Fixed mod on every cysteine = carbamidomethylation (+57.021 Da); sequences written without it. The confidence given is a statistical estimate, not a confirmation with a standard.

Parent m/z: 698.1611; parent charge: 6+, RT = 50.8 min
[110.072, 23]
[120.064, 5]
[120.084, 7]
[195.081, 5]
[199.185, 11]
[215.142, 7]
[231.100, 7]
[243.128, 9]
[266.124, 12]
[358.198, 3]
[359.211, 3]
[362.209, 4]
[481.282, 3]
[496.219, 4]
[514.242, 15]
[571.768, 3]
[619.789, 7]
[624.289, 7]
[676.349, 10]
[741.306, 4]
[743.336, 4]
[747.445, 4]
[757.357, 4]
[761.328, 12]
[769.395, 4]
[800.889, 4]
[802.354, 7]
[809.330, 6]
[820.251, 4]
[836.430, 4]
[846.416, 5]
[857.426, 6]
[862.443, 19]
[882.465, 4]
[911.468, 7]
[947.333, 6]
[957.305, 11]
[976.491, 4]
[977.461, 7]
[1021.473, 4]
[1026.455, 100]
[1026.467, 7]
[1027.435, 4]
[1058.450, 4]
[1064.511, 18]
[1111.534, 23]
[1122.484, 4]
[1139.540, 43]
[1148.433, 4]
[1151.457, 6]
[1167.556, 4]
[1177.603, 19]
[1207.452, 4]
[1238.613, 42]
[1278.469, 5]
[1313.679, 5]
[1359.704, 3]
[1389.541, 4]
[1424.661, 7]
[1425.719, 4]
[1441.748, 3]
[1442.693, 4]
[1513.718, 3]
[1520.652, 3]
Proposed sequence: HQHGSHGGLDIVIIEEEDDSDHHLAQHLSN[Deamidated]DRNPLFT
Assignment confidence: 0.85
Competing matches: anything else, probability 0.15
Modifications: deamidation on N30
Formula: C178H267N55O63
Share of listed intensity explained: 57%
Cleavages seen: 14 of 36
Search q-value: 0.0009
Precursor neutral mass: 4182.923 Da
Residues whose order the peaks leave open: H1-Q2, H3-H6, G8-D10, I14-L24, Q26-H27, D31-F36
Assignments:
110.07 imm H
120.06 y1
266.12 b2
362.21 y3-H2O
676.35 b13++
741.31 b7
862.44 y7
977.46 y8
1026.46 b10
1064.51 y9
1111.53 a11
1139.54 b11
1167.56 y31+++
1177.60 y10
1238.61 b12
1442.69 y12
1513.72 y13

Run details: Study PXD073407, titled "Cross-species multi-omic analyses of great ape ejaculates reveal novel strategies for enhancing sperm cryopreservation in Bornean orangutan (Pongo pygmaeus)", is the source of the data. Organisms in this study: Pan troglodytes and Pongo pygmaeus. Conditions of this sample: material: seminal plasma. Proteins were digested with trypsin. The spectra were recorded on Orbitrap Fusion.